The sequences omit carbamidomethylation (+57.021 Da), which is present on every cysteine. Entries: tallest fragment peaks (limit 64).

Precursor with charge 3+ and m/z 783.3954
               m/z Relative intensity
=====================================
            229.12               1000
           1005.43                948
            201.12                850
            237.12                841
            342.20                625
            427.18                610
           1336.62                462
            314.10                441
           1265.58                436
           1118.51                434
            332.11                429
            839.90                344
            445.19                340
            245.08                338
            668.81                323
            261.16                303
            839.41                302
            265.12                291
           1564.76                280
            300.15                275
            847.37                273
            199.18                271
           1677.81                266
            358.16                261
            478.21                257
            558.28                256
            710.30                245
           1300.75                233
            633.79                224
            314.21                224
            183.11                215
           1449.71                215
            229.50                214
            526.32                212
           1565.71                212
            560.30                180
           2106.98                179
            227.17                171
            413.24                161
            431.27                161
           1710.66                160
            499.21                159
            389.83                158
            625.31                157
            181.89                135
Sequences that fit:
1. IDESLIIDIAFLGTHTMGCNK, probability 0.99
Modified residues: only the fixed ones | Formula: C102H166N26O33S2 | Precursor mass error: +3.9 ppm | Bonds covered: 14 of 20 | Precursor neutral mass: 2347.164 Da
Marked peaks: 199.18: internal LI-CO; 201.12: a2; 227.17: internal LI; 229.12: b2; 245.08: internal DE; 261.16: y2; 300.15: internal DIA; 314.10: internal DES-H2O; 314.21: internal SLI; 332.11: internal DES; 342.20: internal IID; 358.16: b3; 413.24: internal IDIA; 427.18: b4-H2O; 445.19: b4; 478.21: y4; 558.28: b5; 668.81: y12 2+; 710.30: y6; 839.41: y15 2+; 847.37: y7; 1005.43: y9; 1118.51: y10; 1265.58: y11; 1336.62: y12; 1449.71: y13; 1677.81: y15

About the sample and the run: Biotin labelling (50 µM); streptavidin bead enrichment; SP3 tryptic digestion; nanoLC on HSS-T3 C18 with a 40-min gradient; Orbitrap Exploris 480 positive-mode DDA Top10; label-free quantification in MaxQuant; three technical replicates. Sample conditions: organism: Plasmodium falciparum; strain: NF54; extract: streptavidin pull-down of biotinylated proteins; method: nanoLC-MS/MS Orbitrap Exploris 480 DDA positive mode. The proteins were cleaved with trypsin. How were the ions fragmented? By HCD.